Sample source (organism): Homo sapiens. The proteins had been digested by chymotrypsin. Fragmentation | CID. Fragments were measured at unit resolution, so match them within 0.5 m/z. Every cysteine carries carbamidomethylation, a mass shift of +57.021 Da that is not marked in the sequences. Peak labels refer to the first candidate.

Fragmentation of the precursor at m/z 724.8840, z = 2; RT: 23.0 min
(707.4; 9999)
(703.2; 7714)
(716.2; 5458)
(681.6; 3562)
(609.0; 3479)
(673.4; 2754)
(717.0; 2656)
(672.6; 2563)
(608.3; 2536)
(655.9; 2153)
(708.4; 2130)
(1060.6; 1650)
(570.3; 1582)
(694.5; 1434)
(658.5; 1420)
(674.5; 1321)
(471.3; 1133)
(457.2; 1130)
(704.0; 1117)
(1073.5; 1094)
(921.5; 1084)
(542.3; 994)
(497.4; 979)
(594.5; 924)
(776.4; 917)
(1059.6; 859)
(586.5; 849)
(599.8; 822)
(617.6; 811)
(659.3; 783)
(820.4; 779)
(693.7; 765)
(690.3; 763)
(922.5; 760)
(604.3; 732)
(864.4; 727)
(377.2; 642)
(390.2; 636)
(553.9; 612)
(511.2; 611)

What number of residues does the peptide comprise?
It has 13 residues.

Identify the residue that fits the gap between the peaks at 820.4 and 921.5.
Gap: 101.1 | Match: threonine (T) | Residue mass: 101.0

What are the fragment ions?
390.2 = y3; 471.3 = y4-18; 511.2 = b5-17; 608.3 = b11^2 or y11-18^2; 617.6 = y11^2; 673.4 = y6; 674.5 = y6 M+1; 716.2 = precursor-18^2; 776.4 = b7; 820.4 = y7; 921.5 = y8; 922.5 = y8 M+1; 1059.6 = b10; 1060.6 = y9-17

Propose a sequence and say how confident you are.
  TNGVRTFPSVRQS - high